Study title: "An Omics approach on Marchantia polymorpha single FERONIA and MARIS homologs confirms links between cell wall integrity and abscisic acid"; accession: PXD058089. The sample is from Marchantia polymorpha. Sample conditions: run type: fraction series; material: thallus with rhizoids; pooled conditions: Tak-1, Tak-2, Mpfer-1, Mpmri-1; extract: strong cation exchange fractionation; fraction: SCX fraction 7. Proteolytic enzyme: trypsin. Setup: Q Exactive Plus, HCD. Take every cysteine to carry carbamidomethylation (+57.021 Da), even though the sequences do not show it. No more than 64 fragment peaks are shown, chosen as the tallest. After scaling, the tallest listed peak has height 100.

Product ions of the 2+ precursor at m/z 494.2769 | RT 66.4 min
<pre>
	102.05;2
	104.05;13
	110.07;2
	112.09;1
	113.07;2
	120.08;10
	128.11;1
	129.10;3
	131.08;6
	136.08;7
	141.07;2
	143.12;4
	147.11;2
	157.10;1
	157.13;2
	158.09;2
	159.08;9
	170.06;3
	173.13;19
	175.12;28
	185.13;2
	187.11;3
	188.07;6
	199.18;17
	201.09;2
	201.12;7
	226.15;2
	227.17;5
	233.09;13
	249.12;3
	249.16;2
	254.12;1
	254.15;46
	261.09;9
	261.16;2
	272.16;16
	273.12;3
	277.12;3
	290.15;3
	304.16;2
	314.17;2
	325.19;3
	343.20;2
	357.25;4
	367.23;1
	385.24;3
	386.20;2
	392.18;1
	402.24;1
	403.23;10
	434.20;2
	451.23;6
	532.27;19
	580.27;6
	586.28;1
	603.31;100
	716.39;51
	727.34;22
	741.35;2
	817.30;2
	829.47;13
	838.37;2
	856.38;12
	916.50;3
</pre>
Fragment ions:
y1 175.12
y2 290.15
y3 403.23
y4 532.27
y5 603.31
y6 716.39
y7 829.47
y8 916.50
b2 159.08
b3 272.16
b4 385.24
y1-NH3 158.09
y2-NH3 273.12
y3-NH3 386.20
y5-NH3 586.28
b2-H2O 141.07
b3-H2O 254.15
b4-H2O 367.23
a2 131.08
a4 357.25
internal IA-CO 157.13
internal SL-CO 173.13
internal IA 185.13
internal LI-CO 199.18
internal AE 201.09
internal SL 201.12
internal LI 227.17
internal IAE 314.17
Imm-E 102.05
Imm-R-NH3 112.09
Best match: ASLIAEIDR (99%)
Mods: none
Molecular formula: C42H74N12O15
Theoretical neutral mass: 986.5397 Da
Precursor mass error: -0.4 ppm
Measured neutral mass: 986.539 Da